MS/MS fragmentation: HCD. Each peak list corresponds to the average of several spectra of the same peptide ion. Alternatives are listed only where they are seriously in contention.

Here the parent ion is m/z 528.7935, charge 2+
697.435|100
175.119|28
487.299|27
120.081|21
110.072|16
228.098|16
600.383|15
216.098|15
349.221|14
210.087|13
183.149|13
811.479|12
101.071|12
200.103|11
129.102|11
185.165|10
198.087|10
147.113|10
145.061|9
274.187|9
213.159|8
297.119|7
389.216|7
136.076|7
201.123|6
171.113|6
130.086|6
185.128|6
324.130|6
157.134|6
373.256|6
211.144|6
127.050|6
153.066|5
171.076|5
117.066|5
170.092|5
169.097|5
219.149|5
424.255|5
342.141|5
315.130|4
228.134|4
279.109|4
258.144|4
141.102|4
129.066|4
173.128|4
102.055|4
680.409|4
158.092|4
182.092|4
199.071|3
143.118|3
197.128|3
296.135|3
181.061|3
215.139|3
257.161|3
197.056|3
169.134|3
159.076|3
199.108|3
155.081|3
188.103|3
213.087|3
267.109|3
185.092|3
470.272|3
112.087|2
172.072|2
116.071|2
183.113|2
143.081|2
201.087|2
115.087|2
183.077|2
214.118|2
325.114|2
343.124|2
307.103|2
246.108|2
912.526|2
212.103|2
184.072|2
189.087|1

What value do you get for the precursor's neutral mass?
The expression (m/z − 1.00728) × 2 evaluates to 1055.572 Da.

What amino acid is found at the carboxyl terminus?
Arginine (R)

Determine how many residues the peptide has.
Length: 10 residues.

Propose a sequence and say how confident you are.
GSTNPINVVR (secure)

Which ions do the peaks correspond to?
m/z 697.435: y6
m/z 175.119: y1
m/z 487.299: y4
m/z 228.098: b3-H2O
m/z 600.383: y5
m/z 216.098: int TN
m/z 349.221: y6²⁺
m/z 183.149: int PI-CO
m/z 811.479: y7
m/z 198.087: int TN-H2O
m/z 145.061: b2
m/z 274.187: y2
m/z 373.256: y3
m/z 211.144: int PI
m/z 127.050: b2-H2O
m/z 171.076: int ST-H2O
m/z 117.066: a2
m/z 424.255: int PINV
m/z 342.141: b4-H2O
m/z 228.134: int IN
m/z 680.409: y6-NH3
m/z 158.092: y1-NH3
m/z 257.161: y2-NH3
m/z 188.103: int TN-CO
m/z 470.272: y4-NH3
m/z 112.087: imm R-NH3
m/z 214.118: int NV
m/z 343.124: b4-NH3
m/z 246.108: b3
m/z 912.526: y8
m/z 212.103: int NP
m/z 189.087: int ST

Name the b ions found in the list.
b2 and b3.